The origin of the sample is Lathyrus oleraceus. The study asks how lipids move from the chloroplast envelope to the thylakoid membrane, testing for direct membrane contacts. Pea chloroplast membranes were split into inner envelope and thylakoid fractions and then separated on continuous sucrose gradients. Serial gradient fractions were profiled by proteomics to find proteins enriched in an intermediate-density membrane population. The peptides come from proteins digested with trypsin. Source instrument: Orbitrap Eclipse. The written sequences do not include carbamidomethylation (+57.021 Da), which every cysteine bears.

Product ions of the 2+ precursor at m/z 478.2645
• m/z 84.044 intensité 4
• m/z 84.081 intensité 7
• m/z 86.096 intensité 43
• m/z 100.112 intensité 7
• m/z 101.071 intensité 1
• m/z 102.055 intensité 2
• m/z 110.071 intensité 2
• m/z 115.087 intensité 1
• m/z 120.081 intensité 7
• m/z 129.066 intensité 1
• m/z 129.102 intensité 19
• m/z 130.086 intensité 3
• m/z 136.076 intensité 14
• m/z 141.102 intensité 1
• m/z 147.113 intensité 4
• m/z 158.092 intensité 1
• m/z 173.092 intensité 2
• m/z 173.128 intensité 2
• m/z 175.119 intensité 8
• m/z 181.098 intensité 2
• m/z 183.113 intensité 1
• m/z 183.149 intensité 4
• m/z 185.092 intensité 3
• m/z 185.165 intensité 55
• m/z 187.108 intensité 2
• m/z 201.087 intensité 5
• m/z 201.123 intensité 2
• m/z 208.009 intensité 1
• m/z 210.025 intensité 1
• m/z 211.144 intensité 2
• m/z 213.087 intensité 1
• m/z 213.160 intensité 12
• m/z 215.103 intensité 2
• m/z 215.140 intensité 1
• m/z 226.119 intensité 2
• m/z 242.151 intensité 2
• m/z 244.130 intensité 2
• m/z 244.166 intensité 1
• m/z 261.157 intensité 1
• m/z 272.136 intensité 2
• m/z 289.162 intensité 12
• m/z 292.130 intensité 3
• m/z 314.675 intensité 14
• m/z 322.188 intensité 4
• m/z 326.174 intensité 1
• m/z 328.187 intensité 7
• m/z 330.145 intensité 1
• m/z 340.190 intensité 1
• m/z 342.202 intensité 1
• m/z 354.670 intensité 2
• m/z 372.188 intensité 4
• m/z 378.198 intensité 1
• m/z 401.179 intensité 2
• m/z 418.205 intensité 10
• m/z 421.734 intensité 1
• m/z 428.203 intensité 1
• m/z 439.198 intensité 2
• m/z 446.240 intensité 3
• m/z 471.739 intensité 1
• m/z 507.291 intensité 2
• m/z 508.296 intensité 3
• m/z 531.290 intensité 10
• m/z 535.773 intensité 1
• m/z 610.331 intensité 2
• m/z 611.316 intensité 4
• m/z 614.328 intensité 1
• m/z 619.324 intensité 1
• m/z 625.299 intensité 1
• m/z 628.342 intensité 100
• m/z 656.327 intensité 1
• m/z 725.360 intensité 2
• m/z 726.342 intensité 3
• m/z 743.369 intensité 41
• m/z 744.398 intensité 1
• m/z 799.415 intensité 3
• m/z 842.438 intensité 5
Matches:
1) LVDPIENR (0.99)
Modifications: none
Calculated monoisotopic mass: 954.5134 Da
Matched intensity: 74%
Bond coverage: 7 of 7
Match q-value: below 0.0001
From protein: Heat shock 70 kDa protein 16 (KIW84_054973, A0A9D4WX15)
Taxon: Pisum sativum
Observed mass: 954.514 Da
Ion assignments: 84.044 is imm(E-H2O), 86.096 is imm(L/I), 102.055 is imm(E), 158.092 is y1-NH3, 175.119 is y1, 183.149 is int PI-CO, 185.092 is int DP-CO, 185.165 is a2, 187.108 is int VD-CO, 211.144 is int PI, 213.087 is int DP, 213.160 is b2, 215.103 is int VD, 272.136 is y2-NH3, 289.162 is y2, 314.675 is y5^2, 326.174 is int DPI, 328.187 is b3, 340.190 is int PIE, 372.188 is y6^2, 401.179 is y3-NH3, 418.205 is y3, 531.290 is y4, 610.331 is y5-H2O, 611.316 is y5-NH3, 628.342 is y5, 725.360 is y6-H2O, 726.342 is y6-NH3, 743.369 is y6, 842.438 is y7